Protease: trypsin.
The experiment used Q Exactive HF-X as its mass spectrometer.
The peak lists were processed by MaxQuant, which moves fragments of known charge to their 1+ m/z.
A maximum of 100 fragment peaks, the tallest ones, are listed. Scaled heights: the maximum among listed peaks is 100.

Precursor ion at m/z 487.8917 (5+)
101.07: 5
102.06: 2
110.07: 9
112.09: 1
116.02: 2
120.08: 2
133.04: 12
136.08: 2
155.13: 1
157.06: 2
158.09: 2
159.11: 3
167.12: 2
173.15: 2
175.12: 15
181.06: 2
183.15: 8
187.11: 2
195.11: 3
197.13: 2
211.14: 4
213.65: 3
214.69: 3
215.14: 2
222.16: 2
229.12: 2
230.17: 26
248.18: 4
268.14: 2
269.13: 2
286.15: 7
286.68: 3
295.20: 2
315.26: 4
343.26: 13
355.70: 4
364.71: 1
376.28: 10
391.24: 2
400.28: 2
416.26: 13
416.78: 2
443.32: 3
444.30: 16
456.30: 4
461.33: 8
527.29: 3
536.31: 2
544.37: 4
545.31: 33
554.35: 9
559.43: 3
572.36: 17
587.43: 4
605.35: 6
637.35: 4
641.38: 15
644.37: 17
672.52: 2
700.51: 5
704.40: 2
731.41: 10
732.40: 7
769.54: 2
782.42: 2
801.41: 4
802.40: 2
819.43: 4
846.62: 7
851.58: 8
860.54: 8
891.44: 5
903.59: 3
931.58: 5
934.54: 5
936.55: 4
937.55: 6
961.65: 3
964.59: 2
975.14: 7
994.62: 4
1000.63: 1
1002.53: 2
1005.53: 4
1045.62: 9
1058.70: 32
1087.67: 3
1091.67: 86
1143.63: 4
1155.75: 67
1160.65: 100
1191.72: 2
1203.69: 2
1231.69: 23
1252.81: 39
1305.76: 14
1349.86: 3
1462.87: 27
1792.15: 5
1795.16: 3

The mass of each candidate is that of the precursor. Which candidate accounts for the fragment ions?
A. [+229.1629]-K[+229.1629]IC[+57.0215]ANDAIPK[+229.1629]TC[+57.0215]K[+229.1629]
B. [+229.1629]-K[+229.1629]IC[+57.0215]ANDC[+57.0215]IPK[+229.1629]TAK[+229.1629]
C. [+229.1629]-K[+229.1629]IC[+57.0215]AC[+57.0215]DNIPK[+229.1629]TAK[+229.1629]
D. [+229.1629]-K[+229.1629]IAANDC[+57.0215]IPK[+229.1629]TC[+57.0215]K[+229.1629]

A; [+229.1629]-K[+229.1629]IC[+57.0215]ANDAIPK[+229.1629]TC[+57.0215]K[+229.1629].

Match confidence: high
Explained peaks: C(cam) immonium at 133.04, cleaved tag at 230.17, y1 at 376.28, y2 at 536.31, a1 at 559.43, b1 at 587.43, y3 at 637.35, a2 at 672.52, b2 at 700.51, b3 at 860.54, a4 at 903.59, b4 at 931.58, y4 at 994.62, b5 at 1045.62, y5 at 1091.67, b6-NH3 at 1143.63, b6 at 1160.65, a7 at 1203.69, b7 at 1231.69